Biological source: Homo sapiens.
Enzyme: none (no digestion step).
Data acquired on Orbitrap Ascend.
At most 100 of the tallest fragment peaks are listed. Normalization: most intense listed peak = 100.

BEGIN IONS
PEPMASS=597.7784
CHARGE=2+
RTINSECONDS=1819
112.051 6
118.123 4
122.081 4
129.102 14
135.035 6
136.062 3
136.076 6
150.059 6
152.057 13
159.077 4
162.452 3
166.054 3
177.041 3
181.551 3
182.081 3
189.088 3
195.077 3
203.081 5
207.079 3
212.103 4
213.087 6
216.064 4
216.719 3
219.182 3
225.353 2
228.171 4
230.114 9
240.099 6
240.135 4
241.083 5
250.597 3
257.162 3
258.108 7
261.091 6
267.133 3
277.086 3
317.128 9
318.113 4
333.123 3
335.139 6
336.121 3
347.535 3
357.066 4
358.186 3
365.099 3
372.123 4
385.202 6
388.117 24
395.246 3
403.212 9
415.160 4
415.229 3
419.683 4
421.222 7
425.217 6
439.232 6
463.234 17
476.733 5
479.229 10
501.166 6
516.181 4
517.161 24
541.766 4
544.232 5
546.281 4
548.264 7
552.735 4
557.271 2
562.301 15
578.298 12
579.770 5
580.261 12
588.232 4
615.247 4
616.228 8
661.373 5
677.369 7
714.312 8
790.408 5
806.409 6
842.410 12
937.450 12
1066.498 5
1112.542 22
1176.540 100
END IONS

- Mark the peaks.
  150.059 -> y1 +M; 207.079 -> y2 +G; 335.139 -> y3 +Q; 463.234 -> y4 +K; 562.301 -> y5 +V; 661.373 -> y6 +V; 790.408 -> y7 +E; 937.450 -> y8 +M(ox); 1066.498 -> y9 +E; 258.108 -> b2 +QE; 317.128 -> y3-H2O; 318.113 -> y3-NH3; 240.099 -> b2-H2O; 241.083 -> b2-NH3; 388.117 -> b3-NH3; 516.181 -> b4-H2O; 517.161 -> b4-NH3; 615.247 -> b5-H2O; 616.228 -> b5-NH3; 714.312 -> b6-H2O; 842.410 -> b7-H2O; 230.114 -> a2

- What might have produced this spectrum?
  1) QEM(ox)EVVKQGM (firm)

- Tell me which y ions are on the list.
  y1, y2, y3, y4, y5, y6, y7, y8 and y9.